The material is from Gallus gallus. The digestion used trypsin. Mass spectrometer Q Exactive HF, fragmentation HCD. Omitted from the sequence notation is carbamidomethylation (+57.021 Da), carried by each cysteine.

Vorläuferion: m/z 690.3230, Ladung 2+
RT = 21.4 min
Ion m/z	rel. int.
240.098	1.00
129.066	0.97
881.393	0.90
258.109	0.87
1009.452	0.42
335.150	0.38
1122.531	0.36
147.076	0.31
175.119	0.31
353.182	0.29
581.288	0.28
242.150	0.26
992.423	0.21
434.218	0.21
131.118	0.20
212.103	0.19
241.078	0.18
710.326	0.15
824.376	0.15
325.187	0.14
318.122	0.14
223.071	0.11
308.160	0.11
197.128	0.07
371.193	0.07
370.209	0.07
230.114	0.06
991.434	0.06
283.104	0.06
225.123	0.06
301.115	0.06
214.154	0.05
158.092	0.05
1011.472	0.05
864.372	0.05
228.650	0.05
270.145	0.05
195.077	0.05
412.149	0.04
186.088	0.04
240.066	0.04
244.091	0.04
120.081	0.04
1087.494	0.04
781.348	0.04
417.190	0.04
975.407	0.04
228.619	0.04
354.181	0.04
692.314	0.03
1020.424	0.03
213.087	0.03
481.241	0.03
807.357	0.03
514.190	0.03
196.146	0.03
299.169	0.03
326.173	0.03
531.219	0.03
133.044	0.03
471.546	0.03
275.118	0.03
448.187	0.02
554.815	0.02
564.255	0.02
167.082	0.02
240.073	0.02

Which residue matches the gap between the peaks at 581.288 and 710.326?
The distance between the peaks is 129.038, which fits the residue mass of glutamate (E), 129.043.

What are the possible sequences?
{"EQLQGNEFVCR": "confident"}

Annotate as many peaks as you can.
120.081	immonium F
133.044	immonium C(cam)
158.092	y1-NH3
175.119	y1
186.088	internal QG
214.154	internal QL-CO
230.114	a2
240.098	b2-H2O
242.150	internal QL
244.091	internal NE
258.109	b2
283.104	internal GNE-H2O
299.169	internal LQG
301.115	internal GNE
318.122	y2-NH3
335.150	y2
353.182	b3-H2O
370.209	internal QLQ
371.193	b3
417.190	y3-NH3
434.218	y3
481.241	b4-H2O
564.255	y4-NH3
581.288	y4
692.314	y5-H2O
710.326	y5
781.348	b7-H2O
824.376	y6
864.372	y7-NH3
881.393	y7
991.434	y8-H2O
992.423	y8-NH3
1009.452	y8
1122.531	y9

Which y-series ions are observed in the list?
y1, y2, y3, y4, y5, y6, y7, y8 and y9.